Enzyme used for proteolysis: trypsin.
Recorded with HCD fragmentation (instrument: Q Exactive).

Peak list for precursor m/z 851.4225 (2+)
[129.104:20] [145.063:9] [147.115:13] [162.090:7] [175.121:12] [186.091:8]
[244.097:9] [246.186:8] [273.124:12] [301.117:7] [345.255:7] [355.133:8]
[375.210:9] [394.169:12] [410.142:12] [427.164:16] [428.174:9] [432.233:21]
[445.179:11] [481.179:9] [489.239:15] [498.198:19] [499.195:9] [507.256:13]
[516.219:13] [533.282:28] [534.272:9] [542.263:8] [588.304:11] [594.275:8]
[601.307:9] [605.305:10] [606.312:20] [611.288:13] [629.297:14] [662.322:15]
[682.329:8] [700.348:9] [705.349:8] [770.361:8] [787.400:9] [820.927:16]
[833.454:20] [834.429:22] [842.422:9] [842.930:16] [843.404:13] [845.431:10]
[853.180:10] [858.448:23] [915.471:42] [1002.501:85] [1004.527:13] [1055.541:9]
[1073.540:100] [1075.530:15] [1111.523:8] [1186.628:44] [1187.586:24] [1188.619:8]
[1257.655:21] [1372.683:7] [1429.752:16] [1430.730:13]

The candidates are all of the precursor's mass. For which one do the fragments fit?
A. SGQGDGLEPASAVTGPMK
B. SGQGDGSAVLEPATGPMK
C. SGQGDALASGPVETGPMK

Choice C (SGQGDALASGPVETGPMK).

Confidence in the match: firm
Ions assigned:
  129.10 y1-H2O
  145.06 b2
  147.12 y1
  186.09 internal GQ
  244.10 internal GDA
  273.12 b3
  301.12 internal QGD
  375.21 y3
  427.16 b5-H2O
  432.23 y4
  445.18 b5
  498.20 b6-H2O
  533.28 y5
  611.29 b7-H2O
  629.30 b7
  662.32 y6
  682.33 b8-H2O
  842.42 precursor-H2O^2+
  842.93 precursor-H2O^2+ M+1
  858.45 y8
  915.47 y9
  1002.50 y10
  1055.54 y11-H2O
  1073.54 y11
  1186.63 y12
  1257.66 y13
  1372.68 y14